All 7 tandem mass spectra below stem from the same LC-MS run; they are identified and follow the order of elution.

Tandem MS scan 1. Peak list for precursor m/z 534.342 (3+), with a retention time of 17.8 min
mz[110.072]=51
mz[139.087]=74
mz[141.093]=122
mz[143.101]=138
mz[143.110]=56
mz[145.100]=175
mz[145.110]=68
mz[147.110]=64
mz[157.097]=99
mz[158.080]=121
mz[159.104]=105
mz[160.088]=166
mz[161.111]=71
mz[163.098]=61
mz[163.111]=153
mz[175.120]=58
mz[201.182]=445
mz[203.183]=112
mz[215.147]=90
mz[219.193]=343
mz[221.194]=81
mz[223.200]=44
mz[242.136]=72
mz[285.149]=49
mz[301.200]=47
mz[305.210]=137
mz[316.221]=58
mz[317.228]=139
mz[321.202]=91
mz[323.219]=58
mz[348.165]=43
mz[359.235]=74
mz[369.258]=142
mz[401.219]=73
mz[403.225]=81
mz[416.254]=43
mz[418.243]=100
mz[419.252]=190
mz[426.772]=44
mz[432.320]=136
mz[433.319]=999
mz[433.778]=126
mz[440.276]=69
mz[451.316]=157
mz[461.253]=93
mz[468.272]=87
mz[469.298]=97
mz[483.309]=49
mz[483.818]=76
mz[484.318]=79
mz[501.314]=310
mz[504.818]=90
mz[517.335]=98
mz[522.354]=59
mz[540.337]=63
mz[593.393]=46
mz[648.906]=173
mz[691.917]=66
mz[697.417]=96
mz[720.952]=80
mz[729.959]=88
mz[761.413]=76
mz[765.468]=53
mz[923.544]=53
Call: [+304.2054]-K[+304.2054]EAAAAK[+304.2054]
Match probability: 0.90
Bond coverage: 6 of 6
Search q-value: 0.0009
Peak assignments: 451.316 -> y1, 522.354 -> y2, 593.393 -> y3, 369.258 -> b1(2+), 433.778 -> b2(2+), 469.298 -> b3(2+), 504.818 -> b4(2+), 540.337 -> b5(2+), 305.210 -> tag ion

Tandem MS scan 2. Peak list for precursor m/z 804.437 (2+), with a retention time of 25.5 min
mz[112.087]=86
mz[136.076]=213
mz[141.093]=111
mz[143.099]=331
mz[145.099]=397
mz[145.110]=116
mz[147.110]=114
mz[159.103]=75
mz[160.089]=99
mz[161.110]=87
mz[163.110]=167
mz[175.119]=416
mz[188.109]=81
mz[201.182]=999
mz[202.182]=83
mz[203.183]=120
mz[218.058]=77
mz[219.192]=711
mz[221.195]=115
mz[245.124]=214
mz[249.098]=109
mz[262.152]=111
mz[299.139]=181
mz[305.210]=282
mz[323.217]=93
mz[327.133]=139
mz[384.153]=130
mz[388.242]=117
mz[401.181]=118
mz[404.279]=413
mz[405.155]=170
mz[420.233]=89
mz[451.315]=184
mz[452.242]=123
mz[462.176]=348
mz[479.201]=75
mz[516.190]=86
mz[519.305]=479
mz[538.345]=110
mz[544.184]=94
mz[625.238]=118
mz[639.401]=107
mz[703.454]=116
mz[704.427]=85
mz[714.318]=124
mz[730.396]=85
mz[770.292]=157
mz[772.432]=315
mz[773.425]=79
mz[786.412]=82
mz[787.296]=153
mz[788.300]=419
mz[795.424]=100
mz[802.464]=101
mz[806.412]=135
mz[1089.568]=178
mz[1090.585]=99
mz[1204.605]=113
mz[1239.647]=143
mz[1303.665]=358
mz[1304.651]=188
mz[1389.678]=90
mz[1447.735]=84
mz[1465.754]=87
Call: [+304.2054]-VDGTEYTSK[+304.2054]
Match probability: 0.99
Bond coverage: 6 of 8
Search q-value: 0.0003
Peak assignments: 451.315 -> y1, 538.345 -> y2, 639.401 -> y3, 802.464 -> y4, 1089.568 -> y7, 1204.605 -> y8, 404.279 -> b1, 519.305 -> b2, 806.412 -> b5, 795.424 -> prec-H2O(2+), 136.076 -> imm Y, 305.210 -> tag ion

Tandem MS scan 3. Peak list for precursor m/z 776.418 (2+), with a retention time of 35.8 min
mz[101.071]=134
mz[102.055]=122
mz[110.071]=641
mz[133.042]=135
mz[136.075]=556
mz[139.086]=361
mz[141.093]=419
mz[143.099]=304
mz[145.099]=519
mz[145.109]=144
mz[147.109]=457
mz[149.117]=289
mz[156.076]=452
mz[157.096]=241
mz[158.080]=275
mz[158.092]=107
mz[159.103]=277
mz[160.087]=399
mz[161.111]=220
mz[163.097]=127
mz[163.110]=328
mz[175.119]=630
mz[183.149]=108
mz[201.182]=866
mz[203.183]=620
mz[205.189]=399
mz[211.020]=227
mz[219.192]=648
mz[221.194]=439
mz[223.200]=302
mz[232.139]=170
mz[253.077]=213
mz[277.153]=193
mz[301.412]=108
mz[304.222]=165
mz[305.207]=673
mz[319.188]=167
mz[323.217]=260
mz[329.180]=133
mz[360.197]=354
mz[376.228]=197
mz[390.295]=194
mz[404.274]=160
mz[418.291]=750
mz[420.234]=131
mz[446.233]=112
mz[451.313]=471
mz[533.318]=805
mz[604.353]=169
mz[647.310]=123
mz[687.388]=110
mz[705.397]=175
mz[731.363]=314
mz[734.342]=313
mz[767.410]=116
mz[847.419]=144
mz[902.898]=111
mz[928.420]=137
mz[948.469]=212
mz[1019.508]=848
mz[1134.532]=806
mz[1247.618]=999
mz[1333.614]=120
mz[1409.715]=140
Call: [+304.2054]-IDATISSAEQGR
Match probability: 0.99
Bond coverage: 9 of 11
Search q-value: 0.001
Peak assignments: 175.119 -> y1, 232.139 -> y2, 360.197 -> y3, 647.310 -> y6, 734.342 -> y7, 847.419 -> y8, 948.469 -> y9, 1019.508 -> y10, 1134.532 -> y11, 418.291 -> b1, 533.318 -> b2, 604.353 -> b3, 705.397 -> b4, 158.092 -> y1-NH3, 687.388 -> b4-H2O, 390.295 -> a1, 767.410 -> prec-H2O(2+), 101.071 -> imm Q, 102.055 -> imm E

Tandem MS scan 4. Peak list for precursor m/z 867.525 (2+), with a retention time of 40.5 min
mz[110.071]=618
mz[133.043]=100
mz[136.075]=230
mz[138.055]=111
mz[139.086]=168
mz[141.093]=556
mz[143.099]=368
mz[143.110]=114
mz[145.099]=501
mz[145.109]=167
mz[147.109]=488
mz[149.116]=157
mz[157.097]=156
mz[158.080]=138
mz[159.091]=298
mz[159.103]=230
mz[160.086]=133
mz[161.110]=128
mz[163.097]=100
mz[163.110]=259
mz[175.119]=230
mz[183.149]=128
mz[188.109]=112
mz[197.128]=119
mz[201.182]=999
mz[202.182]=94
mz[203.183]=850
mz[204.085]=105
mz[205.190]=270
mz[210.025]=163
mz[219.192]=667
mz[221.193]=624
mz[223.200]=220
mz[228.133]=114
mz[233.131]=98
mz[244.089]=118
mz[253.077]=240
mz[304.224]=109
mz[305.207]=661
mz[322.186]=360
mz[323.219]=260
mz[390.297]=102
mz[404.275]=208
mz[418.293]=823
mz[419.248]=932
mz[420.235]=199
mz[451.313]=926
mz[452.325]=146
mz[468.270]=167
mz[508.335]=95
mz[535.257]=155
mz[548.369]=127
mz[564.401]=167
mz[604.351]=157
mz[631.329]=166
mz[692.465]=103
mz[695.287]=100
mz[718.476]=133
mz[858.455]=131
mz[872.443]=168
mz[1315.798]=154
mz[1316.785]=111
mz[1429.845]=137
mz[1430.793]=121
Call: [+304.2054]-NPDLNLAQLK[+304.2054]
Match probability: 0.99
Bond coverage: 6 of 9
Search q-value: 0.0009
Peak assignments: 451.313 -> y1, 564.401 -> y2, 692.465 -> y3, 1315.798 -> y9, 419.248 -> b1, 631.329 -> b3, 858.455 -> b5

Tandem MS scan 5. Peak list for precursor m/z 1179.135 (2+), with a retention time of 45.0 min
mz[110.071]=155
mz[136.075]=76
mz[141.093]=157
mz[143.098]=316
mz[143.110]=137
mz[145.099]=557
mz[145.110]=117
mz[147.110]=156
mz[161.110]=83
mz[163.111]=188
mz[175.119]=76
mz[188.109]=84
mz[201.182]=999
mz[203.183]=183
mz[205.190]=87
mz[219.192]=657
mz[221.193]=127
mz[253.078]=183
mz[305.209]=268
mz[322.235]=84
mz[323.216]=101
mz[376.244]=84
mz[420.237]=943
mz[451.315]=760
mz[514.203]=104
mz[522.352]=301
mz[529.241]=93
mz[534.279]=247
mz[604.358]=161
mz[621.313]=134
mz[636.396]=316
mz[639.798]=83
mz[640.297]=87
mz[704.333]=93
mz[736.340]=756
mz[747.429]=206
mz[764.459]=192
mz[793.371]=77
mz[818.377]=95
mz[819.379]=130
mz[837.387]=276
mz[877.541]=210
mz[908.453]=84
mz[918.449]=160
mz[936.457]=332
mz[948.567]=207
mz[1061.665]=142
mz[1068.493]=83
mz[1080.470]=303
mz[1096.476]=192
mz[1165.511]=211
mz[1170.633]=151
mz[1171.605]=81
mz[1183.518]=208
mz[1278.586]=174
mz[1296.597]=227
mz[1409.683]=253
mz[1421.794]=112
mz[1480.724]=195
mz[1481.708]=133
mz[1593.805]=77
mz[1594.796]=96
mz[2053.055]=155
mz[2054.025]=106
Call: [+304.2054]-DNSDTVC[+57.0215]SILALQNAK[+304.2054]
Match probability: 0.99
Bond coverage: 15 of 15
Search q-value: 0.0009
Peak assignments: 451.315 -> y1, 522.352 -> y2, 636.396 -> y3, 764.459 -> y4, 877.541 -> y5, 948.567 -> y6, 1061.665 -> y7, 1421.794 -> y10, 420.237 -> b1, 534.279 -> b2, 621.313 -> b3, 736.340 -> b4, 837.387 -> b5, 936.457 -> b6, 1096.476 -> b7, 1183.518 -> b8, 1296.597 -> b9, 1409.683 -> b10, 1480.724 -> b11, 1593.805 -> b12, 747.429 -> y4-NH3, 819.379 -> b5-H2O, 918.449 -> b6-H2O, 1165.511 -> b8-H2O, 1278.586 -> b9-H2O, 1068.493 -> a7, 1170.633 -> prec-NH3(2+), 1594.796 -> b12+i

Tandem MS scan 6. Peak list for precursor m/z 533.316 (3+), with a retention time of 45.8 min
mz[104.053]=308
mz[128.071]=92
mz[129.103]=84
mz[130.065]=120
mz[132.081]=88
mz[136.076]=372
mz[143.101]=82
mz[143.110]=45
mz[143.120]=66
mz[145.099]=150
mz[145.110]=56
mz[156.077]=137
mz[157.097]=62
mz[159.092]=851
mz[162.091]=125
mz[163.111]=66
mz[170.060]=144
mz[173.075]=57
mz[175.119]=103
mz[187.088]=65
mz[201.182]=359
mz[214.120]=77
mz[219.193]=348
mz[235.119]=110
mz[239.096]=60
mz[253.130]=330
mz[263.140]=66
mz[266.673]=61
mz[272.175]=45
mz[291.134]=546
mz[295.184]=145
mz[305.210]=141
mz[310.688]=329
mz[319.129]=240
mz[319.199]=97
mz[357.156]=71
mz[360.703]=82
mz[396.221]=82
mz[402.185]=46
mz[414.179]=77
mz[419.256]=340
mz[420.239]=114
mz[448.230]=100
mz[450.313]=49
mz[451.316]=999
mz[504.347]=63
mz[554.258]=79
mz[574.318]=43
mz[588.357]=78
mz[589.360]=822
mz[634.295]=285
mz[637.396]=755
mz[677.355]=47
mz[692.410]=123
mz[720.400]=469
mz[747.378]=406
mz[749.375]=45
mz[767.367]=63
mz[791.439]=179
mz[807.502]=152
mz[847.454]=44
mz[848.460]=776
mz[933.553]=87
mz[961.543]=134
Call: [+304.2054]-NLGMAGLWK[+304.2054]
Match probability: 0.99
Bond coverage: 7 of 8
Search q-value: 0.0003
Peak assignments: 451.316 -> y1, 637.396 -> y2, 319.199 -> y2(2+), 807.502 -> y4, 419.256 -> b1, 589.360 -> b3, 720.400 -> b4, 791.439 -> b5, 848.460 -> b6, 961.543 -> b7, 310.688 -> y2-NH3(2+), 504.347 -> a2, 692.410 -> a4, 933.553 -> a7, 104.053 -> imm M, 159.092 -> imm W, 305.210 -> tag ion

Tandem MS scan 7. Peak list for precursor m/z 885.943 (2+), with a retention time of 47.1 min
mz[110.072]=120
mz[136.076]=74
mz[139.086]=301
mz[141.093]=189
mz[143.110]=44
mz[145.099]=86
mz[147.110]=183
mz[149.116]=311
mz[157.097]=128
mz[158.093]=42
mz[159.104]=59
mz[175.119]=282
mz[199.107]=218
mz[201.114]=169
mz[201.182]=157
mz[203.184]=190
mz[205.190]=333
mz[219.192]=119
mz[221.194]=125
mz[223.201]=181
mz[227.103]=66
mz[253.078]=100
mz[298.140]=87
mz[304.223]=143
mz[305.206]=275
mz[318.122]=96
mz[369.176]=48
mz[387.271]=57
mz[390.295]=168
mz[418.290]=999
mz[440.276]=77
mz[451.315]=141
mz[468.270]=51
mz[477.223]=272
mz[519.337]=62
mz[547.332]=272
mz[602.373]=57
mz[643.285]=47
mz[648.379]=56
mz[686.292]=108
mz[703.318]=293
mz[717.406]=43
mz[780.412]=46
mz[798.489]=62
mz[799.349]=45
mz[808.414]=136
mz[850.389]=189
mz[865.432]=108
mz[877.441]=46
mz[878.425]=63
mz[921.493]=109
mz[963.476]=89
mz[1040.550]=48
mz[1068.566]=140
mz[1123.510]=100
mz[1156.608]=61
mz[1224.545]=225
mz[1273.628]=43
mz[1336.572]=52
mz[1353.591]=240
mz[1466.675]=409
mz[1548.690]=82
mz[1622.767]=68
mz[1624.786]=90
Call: [+304.2054]-LETC[+57.0215]LFPEAAC[+57.0215]R
Match probability: 0.99
Bond coverage: 8 of 11
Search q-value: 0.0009
Peak assignments: 175.119 -> y1, 477.223 -> y4, 703.318 -> y6, 850.389 -> y7, 963.476 -> y8, 1123.510 -> y9, 1224.545 -> y10, 1353.591 -> y11, 418.290 -> b1, 547.332 -> b2, 648.379 -> b3, 808.414 -> b4, 921.493 -> b5, 1068.566 -> b6, 158.093 -> y1-NH3, 318.122 -> y2-NH3, 686.292 -> y6-NH3, 1336.572 -> y11-NH3, 390.295 -> a1, 519.337 -> a2, 877.441 -> prec-NH3(2+), 199.107 -> int PE-CO, 227.103 -> int PE, 298.140 -> int PEA, 369.176 -> int PEAA

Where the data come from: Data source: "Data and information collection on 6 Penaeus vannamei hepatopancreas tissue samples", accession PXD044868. Organism: Penaeus vannamei. Sample details: material: hepatopancreas; treatment: white spot syndrome virus infection; time: 12 h post infection. The peptides come from proteins digested with trypsin. Instrument | Q Exactive HF.